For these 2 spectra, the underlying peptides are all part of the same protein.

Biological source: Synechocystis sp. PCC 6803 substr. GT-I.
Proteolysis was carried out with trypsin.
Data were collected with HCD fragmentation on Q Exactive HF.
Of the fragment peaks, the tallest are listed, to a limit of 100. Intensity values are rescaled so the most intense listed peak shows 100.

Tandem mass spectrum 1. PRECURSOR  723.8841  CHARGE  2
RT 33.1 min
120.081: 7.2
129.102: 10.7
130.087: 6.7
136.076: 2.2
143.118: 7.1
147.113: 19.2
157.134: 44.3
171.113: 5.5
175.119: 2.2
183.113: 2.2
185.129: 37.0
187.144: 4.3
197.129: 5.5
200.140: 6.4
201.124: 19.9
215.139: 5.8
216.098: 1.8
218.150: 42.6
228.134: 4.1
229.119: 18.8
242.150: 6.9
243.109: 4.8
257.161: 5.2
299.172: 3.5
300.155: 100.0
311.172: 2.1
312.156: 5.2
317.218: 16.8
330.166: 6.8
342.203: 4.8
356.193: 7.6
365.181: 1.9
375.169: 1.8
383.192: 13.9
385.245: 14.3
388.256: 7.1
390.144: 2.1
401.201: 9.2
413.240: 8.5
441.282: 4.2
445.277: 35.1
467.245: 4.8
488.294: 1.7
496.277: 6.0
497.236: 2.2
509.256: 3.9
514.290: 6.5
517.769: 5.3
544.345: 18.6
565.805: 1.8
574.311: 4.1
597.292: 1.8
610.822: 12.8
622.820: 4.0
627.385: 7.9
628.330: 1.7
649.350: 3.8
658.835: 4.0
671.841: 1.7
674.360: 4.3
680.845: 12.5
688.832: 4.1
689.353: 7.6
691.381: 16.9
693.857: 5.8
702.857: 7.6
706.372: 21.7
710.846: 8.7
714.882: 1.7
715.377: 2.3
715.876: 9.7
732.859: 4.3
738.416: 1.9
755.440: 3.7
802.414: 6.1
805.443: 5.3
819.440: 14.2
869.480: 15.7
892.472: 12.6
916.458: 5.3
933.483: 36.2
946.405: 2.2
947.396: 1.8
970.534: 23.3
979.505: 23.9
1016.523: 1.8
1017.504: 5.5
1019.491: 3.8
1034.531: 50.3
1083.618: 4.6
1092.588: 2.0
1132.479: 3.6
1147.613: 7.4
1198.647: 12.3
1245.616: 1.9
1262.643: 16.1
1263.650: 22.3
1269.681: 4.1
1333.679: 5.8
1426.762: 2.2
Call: IADLTNQM(ox)VGAVAK, 99%
Interpreted peaks:
mz,ion
147.11,y1
218.15,y2
317.22,y3
388.26,y4
445.28,y5
544.35,y6
691.38,y7
819.44,y8
933.48,y9
467.25,y9(2+)
1034.53,y10
517.77,y10(2+)
1147.61,y11
574.31,y11(2+)
1262.64,y12
1333.68,y13
185.13,b2
300.16,b3
413.24,b4
514.29,b5
628.33,b6
129.10,y1-H2O
130.09,y1-NH3
200.14,y2-H2O
201.12,y2-NH3
627.39,y7-CH4SO
674.36,y7-NH3
755.44,y8-CH4SO
802.41,y8-NH3
869.48,y9-CH4SO
916.46,y9-NH3
970.53,y10-CH4SO
1016.52,y10-H2O
1017.50,y10-NH3
509.26,y10-NH3(2+)
1083.62,y11-CH4SO
1198.65,y12-CH4SO
1245.62,y12-NH3
622.82,y12-H2O(2+)
1269.68,y13-CH4SO
658.84,y13-NH3(2+)
496.28,b5-H2O
157.13,a2
385.25,a4
714.88,precursor-H2O(2+)
715.38,precursor-NH3(2+)
143.12,internal-AV-CO
171.11,internal-AV
187.14,internal-LT-CO
197.13,internal-LT-H2O
215.14,internal-LT
216.10,internal-TN
228.13,internal-VGA
229.12,internal-DL
242.15,internal-AVA
243.11,internal-NQ
299.17,internal-GAVA
312.16,internal-DLT-H2O
330.17,internal-DLT
375.17,internal-QM(ox)V
390.14,internal-NQM(ox)
401.20,internal-ADLT
1263.65,y12+i

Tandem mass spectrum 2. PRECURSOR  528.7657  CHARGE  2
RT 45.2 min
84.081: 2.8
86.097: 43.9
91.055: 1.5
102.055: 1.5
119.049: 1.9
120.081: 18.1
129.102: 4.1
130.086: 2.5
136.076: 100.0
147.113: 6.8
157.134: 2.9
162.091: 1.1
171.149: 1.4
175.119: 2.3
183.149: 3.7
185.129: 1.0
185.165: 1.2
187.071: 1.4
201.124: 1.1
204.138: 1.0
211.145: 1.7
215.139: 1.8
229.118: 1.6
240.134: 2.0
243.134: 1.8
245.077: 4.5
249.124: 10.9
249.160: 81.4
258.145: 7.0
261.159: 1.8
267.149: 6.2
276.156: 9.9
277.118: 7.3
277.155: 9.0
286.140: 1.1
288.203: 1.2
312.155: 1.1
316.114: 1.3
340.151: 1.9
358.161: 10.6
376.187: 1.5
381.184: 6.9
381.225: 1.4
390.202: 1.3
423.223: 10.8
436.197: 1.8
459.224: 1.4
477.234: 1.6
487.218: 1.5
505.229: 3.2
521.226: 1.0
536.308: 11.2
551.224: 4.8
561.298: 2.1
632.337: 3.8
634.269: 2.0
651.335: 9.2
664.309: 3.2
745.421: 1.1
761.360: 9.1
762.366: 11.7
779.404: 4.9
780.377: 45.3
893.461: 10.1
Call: YIEDLFEK, 99%
Interpreted peaks:
mz,ion
147.11,y1
276.16,y2
423.22,y3
536.31,y4
651.34,y5
780.38,y6
893.46,y7
277.16,b2
521.23,b4
129.10,y1-H2O
130.09,y1-NH3
258.15,y2-H2O
762.37,y6-H2O
249.16,a2
201.12,internal-DL-CO
215.14,internal-IE-CO
229.12,internal-DL
243.13,internal-IE
245.08,internal-ED
249.12,internal-FE-CO
261.16,internal-LF
277.12,internal-FE
340.15,internal-IED-H2O
358.16,internal-IED
376.19,internal-DLF
390.20,internal-LFE
505.23,internal-EDLF
84.08,K-NH3 immonium
86.10,L/I immonium
102.06,E immonium
120.08,F immonium
136.08,Y immonium

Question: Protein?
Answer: Glutamate--ammonia ligase (glnN, P77970).

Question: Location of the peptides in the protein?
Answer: YIEDLFEK (573-580), IADLTNQMVGAVAK (652-665).

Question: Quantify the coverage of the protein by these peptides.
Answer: The sequence coverage is 22 of 724 residues, equal to 3%.